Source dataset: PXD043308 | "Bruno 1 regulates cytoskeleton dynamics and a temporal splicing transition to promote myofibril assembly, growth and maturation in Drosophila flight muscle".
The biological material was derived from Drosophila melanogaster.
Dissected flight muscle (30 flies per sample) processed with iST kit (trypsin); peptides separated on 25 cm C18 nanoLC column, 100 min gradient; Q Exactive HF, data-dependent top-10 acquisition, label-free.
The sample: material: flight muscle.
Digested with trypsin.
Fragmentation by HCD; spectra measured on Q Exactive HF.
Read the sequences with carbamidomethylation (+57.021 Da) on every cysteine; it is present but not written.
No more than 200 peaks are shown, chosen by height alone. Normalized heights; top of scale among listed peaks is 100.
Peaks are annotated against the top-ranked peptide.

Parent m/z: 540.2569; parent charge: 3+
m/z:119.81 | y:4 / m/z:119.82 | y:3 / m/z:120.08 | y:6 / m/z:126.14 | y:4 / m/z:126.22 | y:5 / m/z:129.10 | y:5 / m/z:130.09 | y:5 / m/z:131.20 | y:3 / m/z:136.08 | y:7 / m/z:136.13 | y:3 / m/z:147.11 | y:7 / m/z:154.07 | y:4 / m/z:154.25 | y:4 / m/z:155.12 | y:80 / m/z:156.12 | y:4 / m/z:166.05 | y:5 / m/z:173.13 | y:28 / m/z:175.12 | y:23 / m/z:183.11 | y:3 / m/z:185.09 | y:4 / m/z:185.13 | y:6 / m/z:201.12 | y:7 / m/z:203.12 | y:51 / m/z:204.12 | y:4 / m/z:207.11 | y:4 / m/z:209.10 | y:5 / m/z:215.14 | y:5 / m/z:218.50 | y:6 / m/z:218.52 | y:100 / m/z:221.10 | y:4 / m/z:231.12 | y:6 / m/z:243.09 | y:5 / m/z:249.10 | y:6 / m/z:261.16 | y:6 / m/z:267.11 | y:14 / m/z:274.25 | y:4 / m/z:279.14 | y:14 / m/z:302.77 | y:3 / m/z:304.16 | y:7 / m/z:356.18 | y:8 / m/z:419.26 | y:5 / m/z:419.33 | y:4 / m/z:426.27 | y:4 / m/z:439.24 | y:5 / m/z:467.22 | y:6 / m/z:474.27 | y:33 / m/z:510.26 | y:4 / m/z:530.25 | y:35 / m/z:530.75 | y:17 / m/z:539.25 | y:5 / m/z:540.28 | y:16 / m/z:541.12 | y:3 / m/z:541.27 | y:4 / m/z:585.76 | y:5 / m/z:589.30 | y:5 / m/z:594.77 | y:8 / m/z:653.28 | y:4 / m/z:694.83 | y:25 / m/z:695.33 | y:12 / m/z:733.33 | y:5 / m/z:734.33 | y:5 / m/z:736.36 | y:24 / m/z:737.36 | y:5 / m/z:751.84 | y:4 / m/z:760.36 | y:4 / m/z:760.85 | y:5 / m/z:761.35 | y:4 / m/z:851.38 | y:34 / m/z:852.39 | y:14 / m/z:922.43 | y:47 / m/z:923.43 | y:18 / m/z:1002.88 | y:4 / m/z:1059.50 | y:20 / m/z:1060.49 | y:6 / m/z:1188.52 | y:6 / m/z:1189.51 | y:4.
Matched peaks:
- y1 +R, 175.12
- y2 +E, 304.16
- y4 +GI, 474.27
- y5 +D, 589.30
- y6 +F, 736.36
- y7 +D, 851.38
- y8 +A, 922.43
- y9 +H, 1059.50
- y9 2+, 530.25
- y10 +E, 1188.52
- y10 2+, 594.77
- y12 2+ +SI, 694.83
- y13 2+ +M, 760.36
- b2 +VM, 231.12
- y10-H2O 2+, 585.76
- y13-NH3 2+, 751.84
- a2, 203.12
- int. SI-CO, 173.13
- int. SI-H2O, 183.11
- int. SI, 201.12
- int. HA, 209.10
- int. EH-H2O, 249.10
- int. EH, 267.11
- int. SIEH, 467.22
- imm F, 120.08
- a2 isotope, 204.12
- y9 2+ isotope, 530.75
- y12 2+ isotope, 695.33
- y7 isotope, 852.39
- y8 isotope, 923.43
- y9 isotope, 1060.49
Putative peptide: VMSIEHADFDGIER
Confidence: 99%
Runners-up: none
Monoisotopic mass: 1617.7457 Da
Precursor mass error: +2.0 ppm
Explained intensity: 55%
Protein match: T-complex protein 1 subunit beta (CCT2, Q9W392)
Location: 309-322
Residues whose order the peaks leave open: S3-I4, G11-I12